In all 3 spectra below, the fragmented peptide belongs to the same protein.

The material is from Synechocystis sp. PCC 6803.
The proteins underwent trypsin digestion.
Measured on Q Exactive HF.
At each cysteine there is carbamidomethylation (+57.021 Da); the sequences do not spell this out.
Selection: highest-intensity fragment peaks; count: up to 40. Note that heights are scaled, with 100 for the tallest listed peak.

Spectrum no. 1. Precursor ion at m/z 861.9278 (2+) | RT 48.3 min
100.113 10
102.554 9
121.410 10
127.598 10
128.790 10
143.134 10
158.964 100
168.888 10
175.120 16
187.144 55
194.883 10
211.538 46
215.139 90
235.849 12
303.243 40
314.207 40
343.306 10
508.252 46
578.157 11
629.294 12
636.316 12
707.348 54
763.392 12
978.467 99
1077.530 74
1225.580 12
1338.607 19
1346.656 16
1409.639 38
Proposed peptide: TLVANM[Oxidation]VDGVAQGFER
Conf.: firm, 99%
Annotation:
100.113 10 none
102.554 9 none
121.410 10 none
127.598 10 none
128.790 10 none
143.134 10 none
158.964 100 none
168.888 10 none
175.120 16 y1
187.144 55 a2
194.883 10 none
211.538 46 none
215.139 90 b2
235.849 12 none
303.243 40 none
314.207 40 b3
343.306 10 none
508.252 46 y4
578.157 11 none
629.294 12 b6-NH3
636.316 12 y5
707.348 54 y6
763.392 12 none
978.467 99 y9
1077.530 74 y10
1225.580 12 none
1338.607 19 y12
1346.656 16 none
1409.639 38 y13

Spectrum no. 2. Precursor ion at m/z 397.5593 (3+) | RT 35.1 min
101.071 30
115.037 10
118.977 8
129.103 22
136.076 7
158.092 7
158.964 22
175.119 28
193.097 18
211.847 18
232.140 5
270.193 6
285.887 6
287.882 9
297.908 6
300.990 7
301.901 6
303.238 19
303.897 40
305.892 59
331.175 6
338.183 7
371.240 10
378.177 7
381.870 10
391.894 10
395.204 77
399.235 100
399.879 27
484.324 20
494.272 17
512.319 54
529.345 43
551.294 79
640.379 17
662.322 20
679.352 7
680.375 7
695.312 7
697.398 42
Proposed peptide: RLEIQGVGYR
Conf.: firm, 99%
Annotation:
101.071 30 Q immonium
115.037 10 none
118.977 8 none
129.103 22 none
136.076 7 Y immonium
158.092 7 y1-NH3
158.964 22 none
175.119 28 y1
193.097 18 none
211.847 18 none
232.140 5 none
270.193 6 b2
285.887 6 none
287.882 9 none
297.908 6 none
300.990 7 none
301.901 6 none
303.238 19 none
303.897 40 none
305.892 59 none
331.175 6 none
338.183 7 y2
371.240 10 a3
378.177 7 y3-NH3
381.870 10 none
391.894 10 none
395.204 77 y3
399.235 100 b3
399.879 27 none
484.324 20 a4
494.272 17 y4
512.319 54 b4
529.345 43 none
551.294 79 y5
640.379 17 b5
662.322 20 y6-NH3
679.352 7 y6
680.375 7 b6-NH3
695.312 7 none
697.398 42 b6

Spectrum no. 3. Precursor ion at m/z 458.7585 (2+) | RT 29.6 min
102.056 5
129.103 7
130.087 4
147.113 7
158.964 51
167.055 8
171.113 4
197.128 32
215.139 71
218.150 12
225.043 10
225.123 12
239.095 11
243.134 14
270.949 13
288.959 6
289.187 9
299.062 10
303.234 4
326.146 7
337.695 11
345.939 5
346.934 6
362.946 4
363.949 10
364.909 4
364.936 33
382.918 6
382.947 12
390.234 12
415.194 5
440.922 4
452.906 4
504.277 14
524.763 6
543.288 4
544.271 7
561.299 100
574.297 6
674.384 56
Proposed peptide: ELLGNTAAK
Conf.: firm, 99%
Annotation:
102.056 5 a1
129.103 7 y1-H2O
130.087 4 y1-NH3
147.113 7 y1
158.964 51 none
167.055 8 none
171.113 4 LG internal
197.128 32 none
215.139 71 a2
218.150 12 y2
225.043 10 none
225.123 12 b2-H2O
239.095 11 none
243.134 14 b2
270.949 13 none
288.959 6 none
289.187 9 y3
299.062 10 none
303.234 4 none
326.146 7 none
337.695 11 y7 2+
345.939 5 none
346.934 6 none
362.946 4 none
363.949 10 none
364.909 4 none
364.936 33 none
382.918 6 none
382.947 12 none
390.234 12 y4
415.194 5 none
440.922 4 none
452.906 4 none
504.277 14 y5
524.763 6 none
543.288 4 y6-H2O
544.271 7 y6-NH3
561.299 100 y6
574.297 6 none
674.384 56 y7

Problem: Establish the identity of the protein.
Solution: Large ribosomal subunit protein uL6 (rplF, P73306).

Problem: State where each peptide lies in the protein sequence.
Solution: TLVANMVDGVAQGFER (70-85), RLEIQGVGYR (86-95), ELLGNTAAK (139-147).

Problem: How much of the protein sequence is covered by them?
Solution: The peptides cover 35 of the 179 residues, i.e. 20%.